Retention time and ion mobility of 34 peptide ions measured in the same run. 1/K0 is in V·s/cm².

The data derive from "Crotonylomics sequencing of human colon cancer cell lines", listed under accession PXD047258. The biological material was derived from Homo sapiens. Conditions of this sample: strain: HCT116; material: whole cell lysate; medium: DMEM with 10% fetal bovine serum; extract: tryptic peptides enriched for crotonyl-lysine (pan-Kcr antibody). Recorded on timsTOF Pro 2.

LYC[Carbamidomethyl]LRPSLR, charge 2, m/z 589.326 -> 1/K0 0.931, RT 22.9 min
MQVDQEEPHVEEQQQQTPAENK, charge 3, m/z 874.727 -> 1/K0 0.951, RT 14.4 min
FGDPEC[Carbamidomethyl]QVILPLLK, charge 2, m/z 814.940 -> 1/K0 1.058, RT 51.8 min
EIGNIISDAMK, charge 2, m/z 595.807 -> 1/K0 0.922, RT 37.2 min
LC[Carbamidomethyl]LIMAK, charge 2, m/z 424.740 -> 1/K0 0.799, RT 30.1 min
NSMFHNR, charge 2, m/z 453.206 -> 1/K0 0.798, RT 7.2 min
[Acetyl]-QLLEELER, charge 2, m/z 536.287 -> 1/K0 0.885, RT 24.3 min
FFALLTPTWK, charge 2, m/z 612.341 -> 1/K0 0.909, RT 52.1 min
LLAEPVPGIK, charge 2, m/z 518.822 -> 1/K0 0.842, RT 31.1 min
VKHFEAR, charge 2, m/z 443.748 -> 1/K0 0.804, RT 13.2 min
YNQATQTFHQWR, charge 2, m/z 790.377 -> 1/K0 1.051, RT 17.9 min
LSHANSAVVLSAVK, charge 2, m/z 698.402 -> 1/K0 0.994, RT 20.5 min
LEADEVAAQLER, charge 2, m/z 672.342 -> 1/K0 0.941, RT 31.2 min
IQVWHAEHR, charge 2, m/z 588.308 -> 1/K0 0.924, RT 10.3 min
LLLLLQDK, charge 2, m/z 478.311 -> 1/K0 0.842, RT 41.7 min
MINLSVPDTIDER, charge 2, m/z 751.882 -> 1/K0 1.033, RT 39.7 min
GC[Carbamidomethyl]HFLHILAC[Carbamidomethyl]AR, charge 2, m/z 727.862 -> 1/K0 1.021, RT 25.4 min
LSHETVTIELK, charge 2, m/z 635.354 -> 1/K0 0.961, RT 22.3 min
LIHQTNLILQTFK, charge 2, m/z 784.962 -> 1/K0 1.084, RT 36.2 min
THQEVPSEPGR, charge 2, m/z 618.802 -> 1/K0 0.921, RT 7.2 min
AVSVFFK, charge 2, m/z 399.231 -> 1/K0 0.753, RT 31.3 min
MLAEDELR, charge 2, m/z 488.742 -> 1/K0 0.861, RT 20.4 min
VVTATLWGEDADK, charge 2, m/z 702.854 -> 1/K0 0.999, RT 31.9 min
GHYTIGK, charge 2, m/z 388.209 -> 1/K0 0.793, RT 7.1 min
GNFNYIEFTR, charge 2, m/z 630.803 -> 1/K0 0.938, RT 36.4 min
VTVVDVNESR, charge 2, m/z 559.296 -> 1/K0 0.860, RT 16.6 min
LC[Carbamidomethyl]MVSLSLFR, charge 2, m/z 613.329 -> 1/K0 0.932, RT 50.5 min
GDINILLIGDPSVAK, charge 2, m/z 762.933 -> 1/K0 1.037, RT 48.7 min
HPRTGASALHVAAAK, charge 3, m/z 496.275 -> 1/K0 0.840, RT 11.3 min
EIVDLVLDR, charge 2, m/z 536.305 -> 1/K0 0.881, RT 41.4 min
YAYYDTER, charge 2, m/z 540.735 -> 1/K0 0.903, RT 14.1 min
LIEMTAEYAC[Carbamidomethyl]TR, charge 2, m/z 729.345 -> 1/K0 1.005, RT 28.2 min
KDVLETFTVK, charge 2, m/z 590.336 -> 1/K0 0.911, RT 28.4 min
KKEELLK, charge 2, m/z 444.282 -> 1/K0 0.808, RT 6.8 min